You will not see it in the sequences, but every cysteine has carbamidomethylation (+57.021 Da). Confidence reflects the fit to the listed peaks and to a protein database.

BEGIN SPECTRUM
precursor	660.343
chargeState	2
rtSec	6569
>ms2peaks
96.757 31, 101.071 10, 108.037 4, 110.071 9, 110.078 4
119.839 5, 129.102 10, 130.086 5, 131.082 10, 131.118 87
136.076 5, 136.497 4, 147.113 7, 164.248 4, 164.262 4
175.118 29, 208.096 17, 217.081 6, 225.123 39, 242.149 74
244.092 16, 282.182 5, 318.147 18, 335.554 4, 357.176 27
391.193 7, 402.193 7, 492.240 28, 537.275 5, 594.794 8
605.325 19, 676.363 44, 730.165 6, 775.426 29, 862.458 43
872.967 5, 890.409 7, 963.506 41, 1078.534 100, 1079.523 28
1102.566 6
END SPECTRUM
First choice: LQDTSVALTSER (prob. 99%)
Mods: none
Molecular formula: C54H94N16O22
Share of listed intensity explained: 63%
Bonds covered: 9 of 11
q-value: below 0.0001
Protein: Pre-mRNA-processing factor 19 (TRIADDRAFT_64168, B3S516)
Measured neutral mass: 1318.671 Da
Order taken from the database: L1-Q2, S10-E11
Fragment annotation:
y(1): 175.118
y(3): 391.193
y(4): 492.240
y(5): 605.325
y(6): 676.363
y(7): 775.426
y(8): 862.458
y(9): 963.506
y(10): 1078.534
b(2): 242.149
b(3): 357.176
y(11)-H2O++: 594.794
b(2)-NH3: 225.123
internal-DT: 217.081
internal-QD: 244.092
Q immonium: 101.071

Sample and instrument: The biological material was derived from Trichoplax sp. H2. Sample details: material: whole animals. Digestion was done with trypsin. Run on Q Exactive, fragmented with HCD.